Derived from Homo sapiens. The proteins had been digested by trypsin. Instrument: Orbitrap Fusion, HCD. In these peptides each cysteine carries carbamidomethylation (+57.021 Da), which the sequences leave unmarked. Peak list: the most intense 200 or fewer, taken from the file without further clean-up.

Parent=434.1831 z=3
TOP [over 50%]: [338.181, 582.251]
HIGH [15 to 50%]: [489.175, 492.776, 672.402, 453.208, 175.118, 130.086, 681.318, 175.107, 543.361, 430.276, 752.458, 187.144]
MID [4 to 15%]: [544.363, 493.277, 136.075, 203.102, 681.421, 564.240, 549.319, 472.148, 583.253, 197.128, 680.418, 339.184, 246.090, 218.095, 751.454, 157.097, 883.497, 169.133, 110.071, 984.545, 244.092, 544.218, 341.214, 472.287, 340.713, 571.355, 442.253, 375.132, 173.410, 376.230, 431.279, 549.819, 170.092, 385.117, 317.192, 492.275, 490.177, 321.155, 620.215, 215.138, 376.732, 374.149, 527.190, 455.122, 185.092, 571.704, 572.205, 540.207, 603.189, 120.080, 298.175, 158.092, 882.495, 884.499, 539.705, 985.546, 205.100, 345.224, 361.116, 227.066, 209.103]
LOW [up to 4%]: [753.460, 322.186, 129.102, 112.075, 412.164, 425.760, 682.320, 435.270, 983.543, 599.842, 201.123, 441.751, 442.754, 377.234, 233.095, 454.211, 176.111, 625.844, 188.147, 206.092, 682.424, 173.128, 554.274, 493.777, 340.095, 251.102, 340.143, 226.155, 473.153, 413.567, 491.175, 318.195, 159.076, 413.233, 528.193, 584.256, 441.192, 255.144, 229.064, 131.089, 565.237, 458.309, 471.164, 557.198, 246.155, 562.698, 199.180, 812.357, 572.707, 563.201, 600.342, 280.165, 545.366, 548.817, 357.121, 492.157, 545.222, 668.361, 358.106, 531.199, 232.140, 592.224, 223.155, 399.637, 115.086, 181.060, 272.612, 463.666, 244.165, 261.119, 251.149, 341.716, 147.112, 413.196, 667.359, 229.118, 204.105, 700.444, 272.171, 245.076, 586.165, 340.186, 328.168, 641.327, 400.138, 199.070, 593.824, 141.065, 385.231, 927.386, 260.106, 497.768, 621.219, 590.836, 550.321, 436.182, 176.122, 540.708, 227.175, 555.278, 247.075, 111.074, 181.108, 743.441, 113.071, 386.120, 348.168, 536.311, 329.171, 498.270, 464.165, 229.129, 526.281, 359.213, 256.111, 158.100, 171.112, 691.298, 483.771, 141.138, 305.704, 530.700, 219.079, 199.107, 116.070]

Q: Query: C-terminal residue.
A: Arginine (R).

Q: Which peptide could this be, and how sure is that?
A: NMQDMVEDYR (confidence 99%)

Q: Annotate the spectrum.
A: 338.181 y2; 582.251 y4; 489.175 b4; 453.208 y3; 175.118 y1; 681.318 y5; 136.075 imm(Y); 564.240 y4-18; 472.148 b4-17; 583.253 y4 iso1; 339.184 y2 iso1; 246.090 b2; 218.095 a2; 244.092 internal-QD; 375.132 internal-MQD; 490.177 b4 iso1; 321.155 y2-17; 620.215 b5; 374.149 b3; 603.189 b5-17; 158.092 y1-17; 227.066 internal-ED-18; 682.320 y5 iso1; 201.123 internal-VE-28; 454.211 y3 iso1; 473.153 b4-17 iso1; 584.256 y4 iso2; 229.064 b2-17; 471.164 b4-18; 812.357 y6; 357.121 b3-17; 592.224 a5; 229.118 internal-VE; 245.076 internal-ED; 340.186 y2 iso2; 927.386 y7; 260.106 internal-MQ; 621.219 b5 iso1; 436.182 y3-17; 176.122 y1 iso1; 247.075 internal-DM; 219.079 internal-DM-28
Probably co-isolated: TTITMAHLLAAR, charge 3, m/z 433.58; its peaks: 203.102 b2; 246.155 y2; 317.192 y3; 430.276 y4; 543.361 y5; 680.418 y6; 751.454 y7; 882.495 y8; 983.543 y9